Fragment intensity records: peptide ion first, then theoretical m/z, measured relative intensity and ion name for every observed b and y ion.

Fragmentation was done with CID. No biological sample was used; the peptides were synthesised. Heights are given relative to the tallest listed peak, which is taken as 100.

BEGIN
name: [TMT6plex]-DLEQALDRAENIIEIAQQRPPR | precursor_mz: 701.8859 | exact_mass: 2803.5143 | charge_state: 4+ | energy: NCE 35
#MZ	Abundance	assignment
272.172	1.0	y2
327.196	1.0	y5^2
345.197	7.0	b1
369.224	14.0	y3
426.744	1.0	y7^2
458.281	11.0	b2
483.286	41.0	y8^2
525.326	1.0	y4
547.807	2.0	y9^2
585.819	12.0	b8^2
587.324	21.0	b3
597.671	100.0	y15^3
604.349	8.0	y10^2
621.338	3.0	b9^2
636.013	9.0	y16^3
653.384	4.0	y5
660.891	5.0	y11^2
673.708	2.0	y17^3
685.859	27.0	b10^2
715.382	5.0	b4
717.912	6.0	y12^2
740.073	17.0	y19^3
742.881	35.0	b11^2
781.443	2.0	y6
782.434	8.0	y13^2
786.419	12.0	b5
799.423	41.0	b12^2
812.773	26.0	b19^3
817.952	18.0	y14^2
820.782	29.0	y21^3
845.124	1.0	b20^3
852.480	2.0	y7
855.965	17.0	b13^2
877.475	12.0	b21^3
896.003	3.0	y15^2
899.504	4.0	b6
920.486	59.0	b14^2
965.564	1.0	y8
977.028	4.0	b15^2
1012.547	6.0	b16^2
1014.531	21.0	b7
1076.576	3.0	b17^2
1094.607	1.0	y9
1140.605	3.0	b18^2
END

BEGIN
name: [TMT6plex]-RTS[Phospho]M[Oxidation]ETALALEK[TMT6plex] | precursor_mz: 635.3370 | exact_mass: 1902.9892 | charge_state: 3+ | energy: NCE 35
#MZ	Abundance	assignment
253.163	1.0	y2^2
309.705	1.0	y3^2
327.662	2.0	b3^2
345.223	2.0	y4^2
376.276	88.0	y1
386.271	6.0	b1
401.765	3.0	y5^2
465.701	21.0	b5^2
487.319	11.0	b2
505.318	91.0	y2
516.225	15.0	b6^2
551.744	39.0	b7^2
552.329	7.0	y8^2
608.286	84.0	b8^2
618.402	89.0	y3
625.847	21.0	y9^2
643.804	100.0	b9^2
654.317	2.0	b3
689.440	75.0	y4
700.346	88.0	b10^2
709.346	3.0	y10^2
759.870	2.0	y11^2
764.868	86.0	b11^2
801.353	4.0	b4
802.524	29.0	y5
873.561	54.0	y6
930.395	2.0	b5
974.608	7.0	y7
1103.651	2.0	y8
END

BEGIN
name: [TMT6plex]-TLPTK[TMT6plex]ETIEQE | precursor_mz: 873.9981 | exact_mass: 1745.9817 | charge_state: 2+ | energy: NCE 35
#MZ	Abundance	assignment
331.218	13.0	b1
444.302	22.0	b2
500.334	5.0	b5^2
564.855	17.0	b6^2
615.379	36.0	b7^2
642.402	2.0	b4
652.351	2.0	y9^2
671.921	45.0	b8^2
708.893	2.0	y10^2
736.442	100.0	b9^2
800.472	64.0	b10^2
999.660	3.0	b5
1105.594	4.0	y7
1128.703	6.0	b6
1206.641	2.0	y8
1229.751	4.0	b7
1303.694	48.0	y9
1342.835	7.0	b8
1416.778	12.0	y10
1471.877	6.0	b9
END

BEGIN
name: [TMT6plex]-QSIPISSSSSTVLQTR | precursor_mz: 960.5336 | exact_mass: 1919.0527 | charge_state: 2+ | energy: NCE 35
#MZ	Abundance	assignment
358.229	12.0	b1
445.261	26.0	b2
446.248	4.0	y8^2
517.309	2.0	y4
558.345	31.0	b3
616.378	2.0	y5
655.398	2.0	b4
717.425	1.0	y6
768.482	7.0	b5
804.457	2.0	y7
855.514	3.0	b6
891.489	3.0	y8
942.546	5.0	b7
978.521	3.0	y9
1029.578	1.0	b8
1065.553	6.0	y10
1116.610	1.0	b9
1152.585	14.0	y11
1265.670	3.0	y12
1304.690	2.0	b11
1362.722	100.0	y13
1403.758	2.0	b12
1475.806	5.0	y14
1516.842	2.0	b13
1562.838	11.0	y15
1644.901	1.0	b14
1745.948	1.0	b15
END

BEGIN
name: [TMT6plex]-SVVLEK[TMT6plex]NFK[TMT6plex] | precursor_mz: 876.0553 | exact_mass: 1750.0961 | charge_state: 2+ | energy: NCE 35
#MZ	Abundance	assignment
317.202	31.0	b1
376.276	44.0	y1
416.271	55.0	b2
497.826	46.0	y4^2
515.339	77.0	b3
523.344	40.0	y2
557.865	10.0	b6^2
562.347	17.0	y5^2
614.887	26.0	b7^2
618.889	35.0	y6^2
628.423	65.0	b4
637.387	65.0	y3
668.424	40.0	y7^2
688.421	31.0	b8^2
717.958	51.0	y8^2
757.466	96.0	b5
994.645	100.0	y4
1114.724	35.0	b6
1123.688	66.0	y5
1228.767	44.0	b7
1236.772	82.0	y6
1335.840	57.0	y7
1375.835	36.0	b8
1434.908	20.0	y8
END

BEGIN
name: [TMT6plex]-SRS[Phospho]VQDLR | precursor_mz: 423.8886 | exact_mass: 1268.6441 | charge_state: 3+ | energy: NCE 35
#MZ	Abundance	assignment
175.119	2.0	y1
237.155	1.0	b2^2
288.203	72.0	y2
320.654	4.0	b3^2
403.230	3.0	y3
434.218	5.0	b5^2
491.731	100.0	b6^2
531.289	3.0	y4
548.273	2.0	b7^2
630.357	3.0	y5
END

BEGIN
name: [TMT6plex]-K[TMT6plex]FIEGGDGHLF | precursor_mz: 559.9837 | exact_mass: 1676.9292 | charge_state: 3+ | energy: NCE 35
#MZ	Abundance	assignment
279.170	8.5	y2
424.294	4.3	b3^2
473.251	10.6	y4
488.815	8.5	b4^2
546.261	6.4	y10^2
603.350	72.4	b7^2
631.861	97.9	b8^2
700.390	100.0	b9^2
702.321	2.1	y7
756.932	2.1	b10^2
END

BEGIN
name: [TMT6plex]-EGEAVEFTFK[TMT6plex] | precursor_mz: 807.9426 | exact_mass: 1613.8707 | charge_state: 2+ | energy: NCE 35
#MZ	Abundance	assignment
359.213	37.0	b1
376.276	43.0	y1
416.234	15.0	b2
523.344	50.0	y2
545.277	100.0	b3
616.314	89.0	b4
624.392	55.0	y3
715.382	73.0	b5
771.460	95.0	y4
844.425	79.0	b6
900.503	86.0	y5
991.493	35.0	b7
999.571	41.0	y6
1070.608	75.0	y7
1092.541	26.0	b8
1199.651	10.0	y8
1239.609	20.0	b9
1256.672	65.0	y9
END

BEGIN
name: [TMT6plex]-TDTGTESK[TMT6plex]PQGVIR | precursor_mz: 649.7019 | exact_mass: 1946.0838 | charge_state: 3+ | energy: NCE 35
#MZ	Abundance	assignment
288.203	2.0	y2
331.218	5.0	b1
387.271	1.0	y3
444.293	5.0	y4
446.245	43.0	b2
513.835	6.0	y7^2
547.292	3.0	b3
557.351	52.0	y8^2
572.352	2.0	y5
604.314	5.0	b4
621.872	9.0	y9^2
639.851	43.0	b8^2
669.404	29.0	y6
672.396	3.0	y10^2
688.377	2.0	b9^2
700.907	7.0	y11^2
705.362	5.0	b5
751.430	100.0	y12^2
752.406	32.0	b10^2
780.917	26.0	b11^2
808.944	12.0	y13^2
830.451	49.0	b12^2
834.404	19.0	b6
886.993	58.0	b13^2
921.436	3.0	b7
1113.694	2.0	y8
1616.880	1.0	y13
END

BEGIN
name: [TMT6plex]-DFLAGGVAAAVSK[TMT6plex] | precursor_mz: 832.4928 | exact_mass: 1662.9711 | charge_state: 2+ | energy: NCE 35
#MZ	Abundance	assignment
345.197	40.4	b1
376.276	59.6	y1
463.308	68.1	y2
492.266	57.5	b2
562.376	48.9	y3
586.864	17.0	y11^2
605.350	97.9	b3
633.413	55.3	y4
676.387	87.3	b4
704.450	70.2	y5
733.408	34.0	b5
775.488	93.6	y6
790.430	57.5	b6
874.556	23.4	y7
889.498	78.7	b7
931.577	31.9	y8
960.535	51.1	b8
988.599	100.0	y9
1031.572	48.9	b9
1059.636	89.4	y10
1102.609	48.9	b10
1172.720	31.9	y11
1201.678	36.2	b11
1288.710	27.7	b12
1319.788	29.8	y12
END

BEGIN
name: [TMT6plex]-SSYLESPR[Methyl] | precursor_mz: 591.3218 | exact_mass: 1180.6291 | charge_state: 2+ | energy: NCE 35
#MZ	Abundance	assignment
189.135	9.0	y1
286.187	7.0	y2
317.202	9.0	b1
373.219	60.0	y3
404.234	8.0	b2
502.262	6.0	y4
567.298	36.0	b3
615.346	8.0	y5
680.382	40.0	b4
778.409	10.0	y6
809.424	100.0	b5
865.441	17.0	y7
896.456	46.0	b6
993.509	7.0	b7
END

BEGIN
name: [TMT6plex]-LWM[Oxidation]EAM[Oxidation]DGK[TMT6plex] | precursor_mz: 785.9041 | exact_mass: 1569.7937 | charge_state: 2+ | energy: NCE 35
#MZ	Abundance	assignment
343.254	19.2	b1
376.276	3.8	y1
433.297	100.0	y2
529.334	11.5	b2
548.324	3.8	y3
676.369	7.7	b3
766.397	7.7	y5
805.412	7.7	b4
876.449	3.8	b5
895.439	7.7	y6
1042.475	7.7	y7
1138.511	42.3	b7
1228.554	7.7	y8
END

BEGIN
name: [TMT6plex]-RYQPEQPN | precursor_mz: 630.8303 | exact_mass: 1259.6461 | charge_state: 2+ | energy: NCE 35
#MZ	Abundance	assignment
230.114	29.6	y2
358.172	4.1	y3
386.271	6.1	b1
387.727	2.0	b4^2
452.248	40.8	b5^2
516.277	100.0	b6^2
549.335	5.1	b2
564.804	28.6	b7^2
584.267	18.4	y5
677.393	38.8	b3
712.326	1.0	y6
774.446	1.0	b4
875.389	2.0	y7
903.489	27.5	b5
1031.547	50.0	b6
END